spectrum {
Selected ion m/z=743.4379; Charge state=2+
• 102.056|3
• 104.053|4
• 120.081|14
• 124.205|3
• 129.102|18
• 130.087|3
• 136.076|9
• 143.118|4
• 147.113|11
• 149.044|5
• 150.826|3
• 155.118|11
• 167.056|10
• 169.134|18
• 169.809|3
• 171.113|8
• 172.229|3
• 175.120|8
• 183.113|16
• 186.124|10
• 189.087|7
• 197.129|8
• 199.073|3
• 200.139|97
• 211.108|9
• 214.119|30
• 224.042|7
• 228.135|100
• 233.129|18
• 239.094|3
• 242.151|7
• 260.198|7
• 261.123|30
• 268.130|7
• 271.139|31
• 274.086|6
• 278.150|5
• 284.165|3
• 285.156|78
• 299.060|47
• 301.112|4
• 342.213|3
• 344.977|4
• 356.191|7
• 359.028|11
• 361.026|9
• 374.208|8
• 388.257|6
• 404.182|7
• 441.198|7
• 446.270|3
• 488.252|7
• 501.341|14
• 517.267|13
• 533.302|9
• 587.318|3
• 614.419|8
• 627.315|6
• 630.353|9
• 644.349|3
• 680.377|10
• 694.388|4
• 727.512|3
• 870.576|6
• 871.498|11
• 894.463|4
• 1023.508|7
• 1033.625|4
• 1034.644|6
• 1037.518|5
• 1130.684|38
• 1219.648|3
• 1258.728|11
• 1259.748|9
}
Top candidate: NLGAPYE(me)LLLQIK
Chance of being right: 90%
Mods: methylation on E7
Molecular formula: C70H116N16O19
Intensity explained: 57%
Bond coverage: 11 of 12
Protein match: Pyridoxal 5'-phosphate synthase subunit PdxS (pdxS, P37527)
Position in protein: 188-200
Precursor neutral mass: 1484.861 Da
Order taken from the database: N1-L2
Peaks accounted for: 147.11 [y1], 260.20 [y2], 388.26 [y3], 501.34 [y4], 614.42 [y5], 727.51 [y6], 870.58 [y7], 1033.63 [y8], 1130.68 [y9], 228.14 [b2], 285.16 [b3], 356.19 [b4], 129.10 [y1-H2O], 130.09 [y1-NH3], 211.11 [b2-NH3], 268.13 [b3-NH3], 200.14 [a2], 143.12 [internal LG-CO], 171.11 [internal LG], 233.13 [internal PY-CO], 242.15 [internal LQ], 261.12 [internal PY], 404.18 [internal PYE(me)], 517.27 [internal PYE(me)L], 533.30 [internal YE(me)LL], 630.35 [internal PYE(me)LL], 136.08 [Y immonium]

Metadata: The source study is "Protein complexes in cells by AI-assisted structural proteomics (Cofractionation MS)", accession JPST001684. Organism(s): Bacillus subtilis subsp. subtilis str. 168. Recorded for this sample: strain: 168. The sample was digested using trypsin. Measured on Q Exactive.